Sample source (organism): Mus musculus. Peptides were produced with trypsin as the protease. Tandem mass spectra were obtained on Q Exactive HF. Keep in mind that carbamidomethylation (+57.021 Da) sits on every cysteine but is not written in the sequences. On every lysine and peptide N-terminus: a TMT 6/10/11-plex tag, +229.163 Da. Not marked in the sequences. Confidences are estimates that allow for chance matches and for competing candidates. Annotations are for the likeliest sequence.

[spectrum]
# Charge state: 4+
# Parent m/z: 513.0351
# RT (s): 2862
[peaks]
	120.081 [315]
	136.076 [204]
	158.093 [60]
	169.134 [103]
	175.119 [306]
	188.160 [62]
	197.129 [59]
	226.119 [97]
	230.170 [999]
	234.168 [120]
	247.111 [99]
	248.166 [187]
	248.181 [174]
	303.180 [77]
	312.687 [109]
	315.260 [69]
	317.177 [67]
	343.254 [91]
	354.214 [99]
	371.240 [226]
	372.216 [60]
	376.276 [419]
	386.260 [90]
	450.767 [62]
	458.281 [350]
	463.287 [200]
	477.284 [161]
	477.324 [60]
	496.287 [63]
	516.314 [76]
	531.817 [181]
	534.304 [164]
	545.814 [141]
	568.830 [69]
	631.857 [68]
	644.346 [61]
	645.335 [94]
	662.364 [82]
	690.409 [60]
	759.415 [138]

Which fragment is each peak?
175.119 (y(1) +R) | 371.240 (y(3) +PV) | 534.304 (y(4) +Y) | 662.364 (y(5) +Q) | 759.415 (y(6) +P) | 343.254 (b(1) +L) | 458.281 (b(2) +D) | 372.216 (b(4)^2 +ER) | 477.284 (b(6)^2 +PI) | 545.814 (b(7)^2 +H) | 158.093 (y(1)-NH3) | 354.214 (y(3)-NH3) | 645.335 (y(5)-NH3) | 315.260 (a(1)) | 496.287 (ERPI internal) | 136.076 (immonium Y) | 230.170 (tag ion)

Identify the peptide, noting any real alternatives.
1. LDERPIHAEPQYPVR: firm, 99%